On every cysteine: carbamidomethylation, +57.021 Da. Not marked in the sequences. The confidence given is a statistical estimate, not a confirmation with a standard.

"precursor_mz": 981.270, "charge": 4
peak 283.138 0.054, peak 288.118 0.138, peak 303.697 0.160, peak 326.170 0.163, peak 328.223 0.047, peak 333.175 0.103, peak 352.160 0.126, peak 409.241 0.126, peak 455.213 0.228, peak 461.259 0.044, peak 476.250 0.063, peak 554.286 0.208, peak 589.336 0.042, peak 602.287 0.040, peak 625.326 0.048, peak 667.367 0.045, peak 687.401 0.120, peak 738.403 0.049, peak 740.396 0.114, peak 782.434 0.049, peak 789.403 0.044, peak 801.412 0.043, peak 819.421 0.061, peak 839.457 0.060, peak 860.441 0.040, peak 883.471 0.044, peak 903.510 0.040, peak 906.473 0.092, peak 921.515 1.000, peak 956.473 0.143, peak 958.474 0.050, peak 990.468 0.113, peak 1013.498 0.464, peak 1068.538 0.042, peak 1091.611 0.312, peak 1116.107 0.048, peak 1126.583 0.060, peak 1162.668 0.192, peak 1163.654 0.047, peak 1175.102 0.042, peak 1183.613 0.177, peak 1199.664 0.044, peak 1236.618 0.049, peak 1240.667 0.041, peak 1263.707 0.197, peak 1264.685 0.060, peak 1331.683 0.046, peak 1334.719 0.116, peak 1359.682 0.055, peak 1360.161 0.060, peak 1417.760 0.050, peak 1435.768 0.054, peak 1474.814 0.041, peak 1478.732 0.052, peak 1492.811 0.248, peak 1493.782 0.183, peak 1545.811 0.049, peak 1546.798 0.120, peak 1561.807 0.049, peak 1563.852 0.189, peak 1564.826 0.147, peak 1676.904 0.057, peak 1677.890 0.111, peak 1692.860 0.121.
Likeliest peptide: TLIENGFVETIKEAFPEVEVIAGTATAGIPHGAIIADK
Conf.: very likely, 90%
Chemical formula: C178H285N43O56; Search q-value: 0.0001; Species: Streptococcus mutans; Observed mass: 3921.051 Da
Peak annotations: int. PEV (326.170), b3 (328.223), y3 (333.175), int. PEVE (455.213), y9^2 (461.259), int. KEAF (476.250), b5-NH3 (554.286), int. PEVEVI (667.367), y7 (687.401), y16-NH3^2 (738.403), y17^2 (782.434), y9-H2O (903.510), y9 (921.515), y11 (1091.611), y12 (1162.668), y13 (1263.707), y14 (1334.719), y15-H2O (1417.760), y15 (1435.768), y16-H2O (1474.814), y16 (1492.811), b14 (1545.811), y17-NH3 (1546.798), y17 (1563.852), y18 (1676.904), b15 (1692.860)

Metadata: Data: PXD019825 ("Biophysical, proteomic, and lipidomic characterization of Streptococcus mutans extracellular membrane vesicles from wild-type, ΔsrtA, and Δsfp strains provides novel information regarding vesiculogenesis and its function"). The sample was obtained from Streptococcus mutans serotype C. Recorded for this sample: material: cytoplasmic membrane; medium: Terleckyj defined medium; genotype: sfp deletion. The protease used was trypsin. Acquisition was done on Q Exactive HF.